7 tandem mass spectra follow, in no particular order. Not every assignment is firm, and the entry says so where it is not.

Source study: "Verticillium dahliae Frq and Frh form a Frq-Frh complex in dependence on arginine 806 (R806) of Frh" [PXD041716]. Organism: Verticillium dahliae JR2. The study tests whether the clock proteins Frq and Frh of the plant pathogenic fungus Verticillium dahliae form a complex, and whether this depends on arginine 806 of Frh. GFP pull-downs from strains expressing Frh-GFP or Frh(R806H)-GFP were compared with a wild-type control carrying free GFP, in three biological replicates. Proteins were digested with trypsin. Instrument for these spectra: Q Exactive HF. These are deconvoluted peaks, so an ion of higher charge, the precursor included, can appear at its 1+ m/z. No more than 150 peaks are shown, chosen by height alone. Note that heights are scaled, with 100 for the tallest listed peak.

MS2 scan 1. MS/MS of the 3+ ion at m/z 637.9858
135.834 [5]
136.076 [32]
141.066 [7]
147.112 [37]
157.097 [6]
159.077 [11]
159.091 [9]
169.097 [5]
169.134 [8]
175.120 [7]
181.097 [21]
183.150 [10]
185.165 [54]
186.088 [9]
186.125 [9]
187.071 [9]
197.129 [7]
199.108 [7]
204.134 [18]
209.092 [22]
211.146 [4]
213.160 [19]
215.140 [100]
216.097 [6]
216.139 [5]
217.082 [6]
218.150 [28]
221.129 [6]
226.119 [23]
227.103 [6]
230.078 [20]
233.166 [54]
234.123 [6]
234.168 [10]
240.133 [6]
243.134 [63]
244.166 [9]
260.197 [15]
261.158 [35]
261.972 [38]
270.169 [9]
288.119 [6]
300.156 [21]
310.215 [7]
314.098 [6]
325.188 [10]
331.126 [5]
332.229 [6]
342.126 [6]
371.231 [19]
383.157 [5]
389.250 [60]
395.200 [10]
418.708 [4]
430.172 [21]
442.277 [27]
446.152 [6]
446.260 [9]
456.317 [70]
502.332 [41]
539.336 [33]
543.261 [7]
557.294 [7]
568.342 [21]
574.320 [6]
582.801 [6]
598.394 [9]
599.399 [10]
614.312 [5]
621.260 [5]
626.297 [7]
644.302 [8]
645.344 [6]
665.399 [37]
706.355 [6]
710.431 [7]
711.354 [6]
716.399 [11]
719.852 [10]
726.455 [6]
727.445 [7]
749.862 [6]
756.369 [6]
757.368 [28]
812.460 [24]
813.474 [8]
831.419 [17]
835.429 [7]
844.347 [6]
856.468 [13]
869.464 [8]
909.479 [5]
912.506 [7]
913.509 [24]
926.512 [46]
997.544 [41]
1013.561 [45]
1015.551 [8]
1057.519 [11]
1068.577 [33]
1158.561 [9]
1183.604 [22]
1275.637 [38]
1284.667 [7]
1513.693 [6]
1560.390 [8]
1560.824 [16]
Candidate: IEGVDNTDAANFYLGKK(+57.02)
Confidence in the match: 0.45
Alternatives: IEGVDNTDAANFYLGK(+57.02)K, 0.25
Observed mass: 1910.936 Da
Peak identities for the leading candidate:
136.076  imm Y
186.125  y1-H2O
204.134  y1
215.140  a2
243.134  b2
288.119  internal-TDA
300.156  b3
331.126  internal-DNT
332.229  y2
389.250  y3
446.152  internal-DNTD
502.332  y4
665.399  y5
757.368  y13++
812.460  y6
909.479  y7-NH3
926.512  y7
997.544  y8
1068.577  y9
1183.604  y10
1284.667  y11

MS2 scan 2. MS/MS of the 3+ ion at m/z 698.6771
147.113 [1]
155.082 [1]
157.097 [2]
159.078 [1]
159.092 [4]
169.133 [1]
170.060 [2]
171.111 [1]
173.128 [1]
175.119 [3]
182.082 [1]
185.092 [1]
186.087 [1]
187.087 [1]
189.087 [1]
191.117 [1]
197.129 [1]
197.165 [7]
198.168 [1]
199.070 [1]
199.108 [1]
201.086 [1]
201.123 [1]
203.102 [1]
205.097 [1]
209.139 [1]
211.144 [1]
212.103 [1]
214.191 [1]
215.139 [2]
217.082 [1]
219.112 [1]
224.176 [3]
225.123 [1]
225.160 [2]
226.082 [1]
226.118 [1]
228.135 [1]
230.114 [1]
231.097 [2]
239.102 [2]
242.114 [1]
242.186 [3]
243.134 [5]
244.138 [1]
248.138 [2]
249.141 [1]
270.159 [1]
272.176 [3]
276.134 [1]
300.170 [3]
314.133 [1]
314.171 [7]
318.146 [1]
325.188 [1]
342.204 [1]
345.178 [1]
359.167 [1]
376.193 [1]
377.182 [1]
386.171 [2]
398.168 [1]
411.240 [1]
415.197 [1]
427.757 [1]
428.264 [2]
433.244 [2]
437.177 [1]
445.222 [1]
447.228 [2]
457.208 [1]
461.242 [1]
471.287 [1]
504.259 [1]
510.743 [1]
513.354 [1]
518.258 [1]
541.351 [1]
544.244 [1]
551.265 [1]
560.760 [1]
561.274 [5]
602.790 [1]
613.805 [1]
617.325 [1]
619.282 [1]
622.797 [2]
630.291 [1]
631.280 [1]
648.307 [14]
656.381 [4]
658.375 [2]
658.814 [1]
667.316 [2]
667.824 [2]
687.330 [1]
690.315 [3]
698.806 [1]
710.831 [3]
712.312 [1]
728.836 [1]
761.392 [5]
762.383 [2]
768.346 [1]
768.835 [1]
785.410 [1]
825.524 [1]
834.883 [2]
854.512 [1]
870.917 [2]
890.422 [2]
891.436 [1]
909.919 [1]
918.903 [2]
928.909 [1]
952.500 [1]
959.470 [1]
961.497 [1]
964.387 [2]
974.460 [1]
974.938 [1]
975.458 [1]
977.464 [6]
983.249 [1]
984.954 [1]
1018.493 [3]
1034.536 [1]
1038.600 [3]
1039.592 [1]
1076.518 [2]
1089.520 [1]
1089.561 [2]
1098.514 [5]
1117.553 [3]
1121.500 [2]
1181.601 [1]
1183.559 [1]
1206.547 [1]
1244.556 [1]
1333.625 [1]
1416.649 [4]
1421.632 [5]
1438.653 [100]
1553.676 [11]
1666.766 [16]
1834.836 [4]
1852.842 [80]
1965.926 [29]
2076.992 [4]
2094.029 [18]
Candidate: KIWLDPNEVSEISNANSR + a sodium ion in place of a proton (+21.982 Da) (site open)
Confidence in the match: 0.90
Alternatives: -
Observed mass: 2093.009 Da
Peak identities:
159.092  imm W
173.128  internal-IS-CO
175.119  y1
186.087  internal-NA
189.087  internal-SE-CO
199.070  internal-SE-H2O
201.123  internal-IS
212.103  internal-PN
214.191  a2
215.139  internal-EI-CO
217.082  internal-SE
224.176  b2-H2O
225.123  internal-EI-H2O
225.160  b2-NH3
242.186  b2
243.134  internal-EI
244.138  y2-H2O
272.176  internal-IW-CO
300.170  internal-IW
359.167  y3-NH3
376.193  y3
411.240  b3-NH3
415.197  internal-WLD
428.264  b3
447.228  y4
513.354  a4
541.351  b4
544.244  y5-NH3
561.274  y5
630.291  y6-H2O
631.280  y6-NH3
648.307  y6
656.381  b5
658.814  b11-NH3++
667.316  b11++
710.831  y13-H2O++
761.392  y7
768.346  y14-H2O++
768.835  y14-NH3++
890.422  y8
974.460  y17-H2O++
977.464  y9
1018.493  b8
1117.553  b9
1333.625  b11
1421.632  y13-NH3
1438.653  y13
1553.676  y14
1666.766  y15
1834.836  y16-H2O
1852.842  y16
1965.926  y17
2094.029  p

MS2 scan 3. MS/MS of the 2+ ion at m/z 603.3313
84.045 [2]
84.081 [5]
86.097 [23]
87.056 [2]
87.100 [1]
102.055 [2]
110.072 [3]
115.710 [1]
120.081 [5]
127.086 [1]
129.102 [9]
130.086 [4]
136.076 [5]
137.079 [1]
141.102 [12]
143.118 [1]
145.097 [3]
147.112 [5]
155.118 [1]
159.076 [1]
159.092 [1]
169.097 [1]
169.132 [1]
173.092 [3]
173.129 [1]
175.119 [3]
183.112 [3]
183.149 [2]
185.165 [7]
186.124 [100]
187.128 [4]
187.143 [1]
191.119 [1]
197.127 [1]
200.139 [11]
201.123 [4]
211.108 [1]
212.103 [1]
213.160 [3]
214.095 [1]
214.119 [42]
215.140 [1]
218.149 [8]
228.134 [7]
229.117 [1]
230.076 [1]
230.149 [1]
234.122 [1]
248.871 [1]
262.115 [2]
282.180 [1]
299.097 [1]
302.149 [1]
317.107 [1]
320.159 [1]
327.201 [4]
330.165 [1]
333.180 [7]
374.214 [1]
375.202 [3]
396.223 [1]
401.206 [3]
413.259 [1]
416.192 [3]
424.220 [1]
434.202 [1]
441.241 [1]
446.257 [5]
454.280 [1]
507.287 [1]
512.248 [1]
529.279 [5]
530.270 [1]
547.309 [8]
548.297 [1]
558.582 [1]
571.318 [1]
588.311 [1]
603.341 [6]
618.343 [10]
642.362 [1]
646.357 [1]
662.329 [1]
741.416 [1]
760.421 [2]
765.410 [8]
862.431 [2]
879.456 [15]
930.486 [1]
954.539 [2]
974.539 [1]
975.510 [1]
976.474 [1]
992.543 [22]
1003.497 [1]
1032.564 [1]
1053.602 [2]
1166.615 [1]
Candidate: (+57.02)-GVINFATIDAK
Confidence in the match: 0.70
Alternatives: -
Observed mass: 1204.648 Da
Peak identities:
84.081  imm K-NH3
86.097  imm L/I
87.056  a1
87.100  imm L/I 13C
120.081  imm F
129.102  y1-H2O
130.086  y1-NH3
145.097  internal-AT-CO
147.112  y1
173.092  internal-AT
185.165  internal-VI-CO
186.124  a2
187.128  a2 13C
187.143  internal-TI-CO
197.127  internal-TI-H2O
200.139  y2-H2O
201.123  y2-NH3
213.160  internal-VI
214.119  b2
215.140  internal-TI
218.149  y2
228.134  internal-IN
229.117  internal-ID
234.122  internal-NF-CO
262.115  internal-NF
302.149  internal-FAT-H2O
320.159  internal-FAT
327.201  b3
330.165  internal-TID
333.180  y3
375.202  internal-INF
424.220  b4-NH3
434.202  internal-NFAT
441.241  b4
446.257  y4
547.309  y5
588.311  b5
618.343  y6
765.410  y7
862.431  y8-NH3
879.456  y8
974.539  y9-H2O
975.510  y9-NH3
992.543  y9

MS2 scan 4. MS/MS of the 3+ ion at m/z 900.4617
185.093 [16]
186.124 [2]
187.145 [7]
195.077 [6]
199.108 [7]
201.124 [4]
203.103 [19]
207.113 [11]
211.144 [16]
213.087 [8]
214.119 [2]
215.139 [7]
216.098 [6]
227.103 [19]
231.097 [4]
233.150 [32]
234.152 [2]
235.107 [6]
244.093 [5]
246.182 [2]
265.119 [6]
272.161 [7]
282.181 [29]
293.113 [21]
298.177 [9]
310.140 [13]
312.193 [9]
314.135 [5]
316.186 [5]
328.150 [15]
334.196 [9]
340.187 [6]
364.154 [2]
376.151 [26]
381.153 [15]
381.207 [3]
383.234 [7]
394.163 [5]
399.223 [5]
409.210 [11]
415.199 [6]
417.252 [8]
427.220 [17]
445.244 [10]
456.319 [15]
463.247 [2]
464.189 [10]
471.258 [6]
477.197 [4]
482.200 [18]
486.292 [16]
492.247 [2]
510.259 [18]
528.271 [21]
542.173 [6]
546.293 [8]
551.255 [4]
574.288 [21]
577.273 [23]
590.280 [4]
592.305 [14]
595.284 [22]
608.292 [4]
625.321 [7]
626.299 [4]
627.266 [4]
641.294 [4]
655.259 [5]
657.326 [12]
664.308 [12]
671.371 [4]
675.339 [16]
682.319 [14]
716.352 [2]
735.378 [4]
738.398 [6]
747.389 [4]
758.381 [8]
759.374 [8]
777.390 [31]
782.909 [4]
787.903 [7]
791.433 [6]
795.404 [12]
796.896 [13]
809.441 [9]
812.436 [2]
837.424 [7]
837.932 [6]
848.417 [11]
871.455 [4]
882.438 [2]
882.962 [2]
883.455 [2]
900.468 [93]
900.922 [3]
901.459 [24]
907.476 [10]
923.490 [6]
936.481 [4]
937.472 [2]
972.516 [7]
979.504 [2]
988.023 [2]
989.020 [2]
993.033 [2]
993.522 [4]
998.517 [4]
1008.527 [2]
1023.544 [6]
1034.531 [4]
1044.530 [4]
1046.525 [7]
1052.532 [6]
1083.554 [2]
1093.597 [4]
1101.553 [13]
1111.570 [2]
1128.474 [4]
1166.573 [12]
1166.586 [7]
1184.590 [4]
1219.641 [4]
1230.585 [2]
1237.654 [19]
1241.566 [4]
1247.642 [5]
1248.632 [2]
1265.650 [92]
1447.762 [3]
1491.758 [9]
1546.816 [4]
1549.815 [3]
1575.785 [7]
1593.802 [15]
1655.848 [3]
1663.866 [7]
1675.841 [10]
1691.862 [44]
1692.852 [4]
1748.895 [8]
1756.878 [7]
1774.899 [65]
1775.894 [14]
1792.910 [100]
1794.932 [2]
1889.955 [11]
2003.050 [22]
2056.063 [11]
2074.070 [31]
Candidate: (+57.02)-DAHTISLKENVPETVTPLAYETTI
Confidence in the match: 0.75
Alternatives: -
Observed mass: 2698.363 Da
Peak identities:
185.093  internal-TT-H2O
186.124  internal-NV-CO
199.108  internal-TP
201.124  internal-IS
203.103  internal-TT
207.113  internal-AY-CO
211.144  internal-PL
213.087  internal-ET-H2O
214.119  internal-NV
215.139  y2-H2O
216.098  a2
227.103  internal-PE
231.097  internal-ET
233.150  y2
234.152  y2 13C
235.107  internal-AY
244.093  b2
265.119  internal-YE-CO
282.181  internal-PLA
293.113  internal-YE
298.177  internal-VTP
310.140  internal-PET-H2O
312.193  internal-TPL
316.186  y3-H2O
328.150  internal-PET
334.196  y3
376.151  internal-YET-H2O
381.153  b3
394.163  internal-YET
399.223  internal-TVTP
427.220  internal-VPET
445.244  internal-PLAY
463.247  y4
464.189  b4-H2O
471.258  internal-KENV
482.200  b4
528.271  internal-PETVT
574.288  internal-PLAYE
577.273  b5-H2O
595.284  b5
608.292  y5-H2O
625.321  internal-PETVTP
626.299  y5
664.308  b6-H2O
675.339  internal-PLAYET
682.319  b6
777.390  b7-H2O
787.903  b14-H2O++
795.404  b7
796.896  b14++
837.424  b15-H2O++
837.932  b15-H2O++ 13C
900.468  p+++
907.476  y8
923.490  b8
936.481  b17-H2O++
993.033  b18-H2O++
993.522  b18-NH3++
1008.527  y9
1034.531  b9-H2O
1044.530  y19-NH3++
1052.532  b9
1166.586  b10
1219.641  y22-H2O++
1237.654  a11
1247.642  b11-H2O
1265.650  b11
1491.758  b13
1575.785  b14-NH3
1663.866  a15
1691.862  b15
1692.852  b15 13C
1774.899  b16-H2O
1775.894  b16-H2O 13C
1792.910  b16
1889.955  b17
2003.050  b18
2056.063  b19-H2O
2074.070  b19

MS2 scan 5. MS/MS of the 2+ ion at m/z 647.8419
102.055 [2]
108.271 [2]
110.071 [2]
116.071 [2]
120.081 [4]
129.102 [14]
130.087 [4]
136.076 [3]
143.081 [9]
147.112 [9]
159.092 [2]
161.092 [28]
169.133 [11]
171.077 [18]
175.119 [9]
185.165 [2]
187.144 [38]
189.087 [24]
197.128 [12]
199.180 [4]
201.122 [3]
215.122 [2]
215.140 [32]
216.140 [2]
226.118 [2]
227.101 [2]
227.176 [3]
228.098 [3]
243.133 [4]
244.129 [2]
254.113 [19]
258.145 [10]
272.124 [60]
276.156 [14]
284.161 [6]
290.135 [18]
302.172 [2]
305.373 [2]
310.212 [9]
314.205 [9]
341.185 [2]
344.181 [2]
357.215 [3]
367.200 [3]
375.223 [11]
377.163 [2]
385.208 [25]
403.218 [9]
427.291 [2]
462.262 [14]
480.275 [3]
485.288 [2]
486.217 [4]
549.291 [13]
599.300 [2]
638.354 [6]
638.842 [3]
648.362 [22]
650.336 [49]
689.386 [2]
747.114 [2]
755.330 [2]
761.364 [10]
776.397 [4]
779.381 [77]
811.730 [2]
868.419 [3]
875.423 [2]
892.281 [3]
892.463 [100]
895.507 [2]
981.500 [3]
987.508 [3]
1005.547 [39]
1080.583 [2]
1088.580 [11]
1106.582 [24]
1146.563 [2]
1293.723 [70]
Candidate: TSTLLETSSVEK
Confidence in the match: 0.99
Alternatives: -
PTMs: none
Theoretical neutral mass: 1293.6664 Da
Observed mass: 1293.669 Da
Peak identities:
102.055  imm E
129.102  y1-H2O
130.087  y1-NH3
147.112  y1
161.092  a2
171.077  b2-H2O
187.144  internal-TL-CO
189.087  b2
197.128  internal-TL-H2O
199.180  internal-LL-CO
215.140  internal-TL
227.176  internal-LL
243.133  internal-LE
258.145  y2-H2O
272.124  b3-H2O
276.156  y2
284.161  internal-STL-H2O
290.135  b3
302.172  internal-STL
344.181  internal-LET
357.215  y3-H2O
375.223  y3
385.208  b4-H2O
403.218  b4
462.262  y4
549.291  y5
638.842  p-H2O++
650.336  y6
761.364  y7-H2O
779.381  y7
875.423  y8-NH3
892.463  y8
1005.547  y9
1088.580  y10-H2O
1106.582  y10

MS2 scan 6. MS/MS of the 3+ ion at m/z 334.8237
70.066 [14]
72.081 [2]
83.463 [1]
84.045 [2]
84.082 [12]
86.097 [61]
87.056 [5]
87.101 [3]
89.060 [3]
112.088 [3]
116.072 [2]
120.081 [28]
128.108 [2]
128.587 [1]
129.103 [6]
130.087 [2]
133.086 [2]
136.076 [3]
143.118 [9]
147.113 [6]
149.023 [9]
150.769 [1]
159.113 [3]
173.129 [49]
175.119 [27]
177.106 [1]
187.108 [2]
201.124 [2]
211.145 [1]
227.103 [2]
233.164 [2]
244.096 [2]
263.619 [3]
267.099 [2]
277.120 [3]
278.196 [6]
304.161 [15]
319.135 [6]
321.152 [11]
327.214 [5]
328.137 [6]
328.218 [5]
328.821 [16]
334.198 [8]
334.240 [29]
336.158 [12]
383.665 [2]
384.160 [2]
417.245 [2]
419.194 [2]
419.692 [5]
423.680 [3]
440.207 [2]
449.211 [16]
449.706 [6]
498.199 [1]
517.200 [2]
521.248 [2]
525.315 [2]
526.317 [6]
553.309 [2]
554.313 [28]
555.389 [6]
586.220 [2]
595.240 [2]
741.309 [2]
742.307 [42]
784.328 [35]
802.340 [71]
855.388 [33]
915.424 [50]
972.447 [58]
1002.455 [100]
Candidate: SLFEAIER, carrying a calcium ion in place of two protons (+37.947 Da) at an undetermined site
Confidence in the match: 0.90
Alternatives: -
Observed mass: 1001.449 Da
Peak identities:
84.045  imm E-H2O
86.097  imm L/I
87.101  imm L/I 13C
112.088  imm R-NH3
120.081  imm F
173.129  a2
175.119  y1
201.124  b2
304.161  y2
319.135  y5-H2O++
328.137  y5++
328.821  p-H2O+++
417.245  y3
449.211  y7-H2O++
449.706  y7-NH3++
586.220  b5
784.328  y6-H2O
802.340  y6
915.424  y7
1002.455  p

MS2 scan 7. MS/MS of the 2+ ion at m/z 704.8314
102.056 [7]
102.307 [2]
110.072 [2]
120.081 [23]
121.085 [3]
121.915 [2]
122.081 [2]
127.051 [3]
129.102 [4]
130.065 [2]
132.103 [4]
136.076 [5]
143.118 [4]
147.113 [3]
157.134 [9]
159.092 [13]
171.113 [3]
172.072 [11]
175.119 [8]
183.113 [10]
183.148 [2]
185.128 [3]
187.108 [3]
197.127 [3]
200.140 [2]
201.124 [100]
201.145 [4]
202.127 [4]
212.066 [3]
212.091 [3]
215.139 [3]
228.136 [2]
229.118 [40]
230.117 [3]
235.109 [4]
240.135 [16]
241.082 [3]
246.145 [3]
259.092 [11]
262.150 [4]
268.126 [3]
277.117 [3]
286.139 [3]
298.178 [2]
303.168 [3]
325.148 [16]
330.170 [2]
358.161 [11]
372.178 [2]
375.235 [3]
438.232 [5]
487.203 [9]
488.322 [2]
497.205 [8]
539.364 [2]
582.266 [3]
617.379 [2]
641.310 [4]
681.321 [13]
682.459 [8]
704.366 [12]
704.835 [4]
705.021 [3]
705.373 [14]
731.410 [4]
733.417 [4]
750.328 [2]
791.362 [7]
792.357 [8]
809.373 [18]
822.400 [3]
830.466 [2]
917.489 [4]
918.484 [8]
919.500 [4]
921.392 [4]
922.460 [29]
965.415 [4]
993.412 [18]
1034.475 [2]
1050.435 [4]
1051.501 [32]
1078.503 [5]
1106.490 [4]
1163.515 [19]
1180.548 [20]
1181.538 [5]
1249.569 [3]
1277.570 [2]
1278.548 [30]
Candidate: DLEELQNEIGNI and a sodium ion in place of a proton (+21.982 Da), position not fixed by the fragments
Confidence in the match: 0.90
Alternatives: -
Observed mass: 1407.648 Da
Peak identities:
102.056  imm E
132.103  y1
143.118  internal-IG-CO
171.113  internal-IG
172.072  internal-GN
201.124  a2
202.127  a2 13C
228.136  y2-H2O
229.118  b2
241.082  internal-EE-H2O
246.145  y2
259.092  internal-EE
286.139  y3-NH3
303.168  y3
330.170  a3
358.161  b3
372.178  internal-LEE
487.203  b4
681.321  y6
704.835  p++
791.362  y7-H2O
792.357  y7-NH3
809.373  y7
922.460  y8
965.415  a8
993.412  b8
1034.475  y9-NH3
1051.501  y9
1078.503  a9
1106.490  b9
1163.515  b10
1180.548  y10
1249.569  a11
1277.570  b11